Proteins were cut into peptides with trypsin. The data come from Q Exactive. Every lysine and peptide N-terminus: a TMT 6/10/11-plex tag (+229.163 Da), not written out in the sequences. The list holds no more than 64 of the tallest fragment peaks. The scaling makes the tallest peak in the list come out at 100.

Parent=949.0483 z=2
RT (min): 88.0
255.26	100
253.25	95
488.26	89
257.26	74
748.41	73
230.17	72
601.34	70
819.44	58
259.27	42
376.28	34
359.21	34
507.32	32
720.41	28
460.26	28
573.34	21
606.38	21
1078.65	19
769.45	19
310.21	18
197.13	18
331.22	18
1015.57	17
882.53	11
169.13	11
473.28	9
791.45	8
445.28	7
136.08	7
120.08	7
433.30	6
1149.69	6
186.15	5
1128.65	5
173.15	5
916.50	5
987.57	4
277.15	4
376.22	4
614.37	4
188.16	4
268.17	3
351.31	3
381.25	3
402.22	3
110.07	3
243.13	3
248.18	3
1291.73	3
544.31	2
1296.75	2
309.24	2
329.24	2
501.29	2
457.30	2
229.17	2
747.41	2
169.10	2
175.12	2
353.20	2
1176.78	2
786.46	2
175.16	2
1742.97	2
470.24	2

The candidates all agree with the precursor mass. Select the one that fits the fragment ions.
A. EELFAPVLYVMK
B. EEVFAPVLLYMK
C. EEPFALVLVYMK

The answer is EELFAPVLYVMK, option A.

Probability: 99%
Peaks accounted for: 120.08 = Imm-F; 136.08 = Imm-Y; 169.10 = int AP; 169.13 = int PV-CO; 197.13 = int PV; 230.17 = whole tag; 243.13 = int EL; 268.17 = int APV; 277.15 = int LY; 310.21 = int PVL; 331.22 = a1; 359.21 = b1; 376.22 = int VLY; 376.28 = y1; 381.25 = int APVL; 460.26 = a2; 470.24 = b2-H2O; 473.28 = int PVLY; 488.26 = b2; 507.32 = y2; 573.34 = a3; 601.34 = b3; 606.38 = y3; 720.41 = a4; 748.41 = b4; 769.45 = y4; 791.45 = a5; 819.44 = b5; 882.53 = y5; 916.50 = b6; 987.57 = a7; 1015.57 = b7; 1078.65 = y7; 1128.65 = b8; 1149.69 = y8; 1296.75 = y9